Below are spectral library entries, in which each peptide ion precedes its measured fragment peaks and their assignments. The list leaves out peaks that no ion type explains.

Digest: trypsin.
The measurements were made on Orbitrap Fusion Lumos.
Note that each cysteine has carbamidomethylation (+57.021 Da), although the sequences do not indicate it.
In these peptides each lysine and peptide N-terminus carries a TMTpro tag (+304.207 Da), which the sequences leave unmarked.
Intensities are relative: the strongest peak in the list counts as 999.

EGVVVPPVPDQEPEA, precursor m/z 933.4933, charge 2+
(199.107,70) [int. EP-CO] | (201.087,55) [y2-H2O] | (219.097,26) [y2] | (227.102,155) [int. EP] | (294.181,82) [int. VPP] | (298.141,23) [y3-H2O] | (305.214,26) [tag ion] | (316.150,376) [y3] | (341.145,162) [int. PDQ] | (434.254,55) [b1]
(470.187,356) [int. PDQE] | (491.278,66) [b2] | (506.259,91) [int. PPVPD] | (562.350,60) [a3] | (590.346,286) [b3] | (661.422,31) [a4] | (689.414,694) [b4] | (760.490,75) [a5] | (785.332,186) [y7] | (788.483,999) [b5]
(885.540,34) [b6] | (1078.503,294) [y10] | (1081.660,41) [b8]
Estimated probability: 99%

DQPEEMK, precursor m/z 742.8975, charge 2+
(305.214,143) [tag ion] | (420.241,999) [b1] | (451.320,386) [y1] | (520.304,229) [a2] | (548.299,664) [b2] | (582.360,341) [y2] | (711.404,150) [y3] | (774.395,263) [b4] | (875.438,123) [a5] | (903.437,408) [b5]
(937.499,938) [y5] | (1034.478,162) [b6] | (1047.544,122) [y6-H2O] | (1048.535,156) [y6-NH3] | (1065.555,280) [y6]
Estimated probability: 99%

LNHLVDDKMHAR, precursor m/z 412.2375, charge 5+
(110.071,868) [immonium H] | (175.119,184) [y1] | (192.111,148) [y3++] | (209.103,51) [int. HA] | (223.155,59) [int. HL-CO] | (246.156,374) [y2] | (251.150,65) [int. HL] | (257.631,46) [y4++] | (305.214,502) [tag ion] | (326.690,205) [b3-NH3++]
(335.204,561) [b3++] | (383.214,639) [y3] | (391.745,187) [b4++] | (408.833,85) [p-NH3^5] | (409.031,131) [p-NH3^5 isotope] | (409.233,96) [p-NH3^5 2nd isotope] | (418.299,330) [b1] | (425.899,118) [y8+++] | (473.780,121) [y5++] | (498.794,146) [b6++]
(504.345,115) [a2] | (514.255,241) [y4] | (531.295,142) [y6++] | (532.341,999) [b2] | (556.307,97) [b7++] | (588.809,519) [y7++] | (638.343,330) [y8++] | (652.374,192) [b3-NH3] | (663.362,110) [int. DDK] | (669.399,187) [b3]
(694.884,55) [y9++] | (695.386,82) [y9++ isotope] | (762.430,68) [int. VDDK] | (794.405,29) [int. DDKM]
Estimated probability: 99%